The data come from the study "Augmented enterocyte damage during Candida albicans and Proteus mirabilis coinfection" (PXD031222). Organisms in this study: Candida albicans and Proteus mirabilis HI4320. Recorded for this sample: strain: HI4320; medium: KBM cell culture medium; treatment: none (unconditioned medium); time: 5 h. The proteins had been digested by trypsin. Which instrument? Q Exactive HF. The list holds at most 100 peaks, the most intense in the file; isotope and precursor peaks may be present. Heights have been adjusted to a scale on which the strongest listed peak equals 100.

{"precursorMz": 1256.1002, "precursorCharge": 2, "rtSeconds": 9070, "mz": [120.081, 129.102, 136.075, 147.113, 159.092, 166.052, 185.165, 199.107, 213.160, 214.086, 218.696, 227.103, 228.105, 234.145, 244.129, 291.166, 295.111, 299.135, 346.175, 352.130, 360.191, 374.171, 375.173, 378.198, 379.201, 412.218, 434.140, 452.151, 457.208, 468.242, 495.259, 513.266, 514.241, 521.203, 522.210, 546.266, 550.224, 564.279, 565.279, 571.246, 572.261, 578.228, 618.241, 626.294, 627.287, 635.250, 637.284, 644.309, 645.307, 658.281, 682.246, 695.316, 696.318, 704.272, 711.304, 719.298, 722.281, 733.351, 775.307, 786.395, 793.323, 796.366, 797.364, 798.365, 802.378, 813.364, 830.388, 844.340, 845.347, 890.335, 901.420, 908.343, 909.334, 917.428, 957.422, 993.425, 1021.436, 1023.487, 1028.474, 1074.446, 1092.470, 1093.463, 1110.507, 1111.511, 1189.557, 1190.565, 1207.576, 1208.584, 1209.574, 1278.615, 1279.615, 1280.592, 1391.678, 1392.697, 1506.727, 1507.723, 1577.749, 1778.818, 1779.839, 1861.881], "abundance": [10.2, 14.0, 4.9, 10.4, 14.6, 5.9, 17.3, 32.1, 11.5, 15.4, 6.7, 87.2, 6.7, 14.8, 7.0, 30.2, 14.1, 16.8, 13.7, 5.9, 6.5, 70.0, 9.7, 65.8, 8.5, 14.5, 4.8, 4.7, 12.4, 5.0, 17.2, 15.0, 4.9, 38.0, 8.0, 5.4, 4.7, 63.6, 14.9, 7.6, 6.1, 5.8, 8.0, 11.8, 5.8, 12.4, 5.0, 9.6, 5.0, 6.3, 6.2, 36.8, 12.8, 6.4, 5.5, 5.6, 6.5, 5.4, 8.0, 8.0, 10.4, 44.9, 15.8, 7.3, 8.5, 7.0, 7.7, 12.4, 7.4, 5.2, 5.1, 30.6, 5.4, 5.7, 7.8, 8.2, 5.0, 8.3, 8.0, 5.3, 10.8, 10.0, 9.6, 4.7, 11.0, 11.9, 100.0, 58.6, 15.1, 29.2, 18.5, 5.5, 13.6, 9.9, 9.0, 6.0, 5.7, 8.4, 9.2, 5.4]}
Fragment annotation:
y11 1207.576
int. PE 227.103
int. PEF 374.171
y4 378.198
y5 564.279
y11 isotope 1208.584
y7 796.366
int. PEFM(+15.99) 521.203
y6 695.316
int. PE-CO 199.107
y3 291.166
y12 1278.615
y12 isotope 1279.615
a2 185.165
int. PSN 299.135
y7 isotope 797.364
int. PSNLT 513.266
y5 isotope 565.279
y2 234.145
imm(W) 159.092
int. PSNL 412.218
int. FM(+15.99) 295.111
y1-H2O 129.102
y6 isotope 696.318
int. PEFM(+15.99)GG 635.250
y11-H2O isotope 1190.565
b2 213.160
y11-H2O 1189.557
y1 147.113
imm(F) 120.081
int. PEF isotope 375.173
int. PSNLTM 644.309
y14 1506.727
y4 isotope 379.201
y18 1778.818
y9 1023.487
int. PEFM(+15.99) isotope 522.210
y7 2nd isotope 798.365
int. PE isotope 228.105
y4-H2O 360.191
y14 isotope 1507.723
int. FM(+15.99)G 352.130
int. PEFM(+15.99)G 578.228
y15 1577.749
b6 733.351
y5-H2O 546.266
y19-CH4SO 1861.881
int. PSNLTM isotope 645.307
Call: VLPEFM(+15.99)GGSADLAPSNLTMWSGSK
Estimated confidence: 99%
Competing matches: -
PTMs: oxidation on M6
Elemental formula: C110H171N27O36S2
Theoretical neutral mass: 2510.1821 Da
Precursor mass error: +1.5 ppm
Protein match: Transketolase (tktA, B4EUH6)
Protein positions: 371-394
Measured neutral mass: 2510.186 Da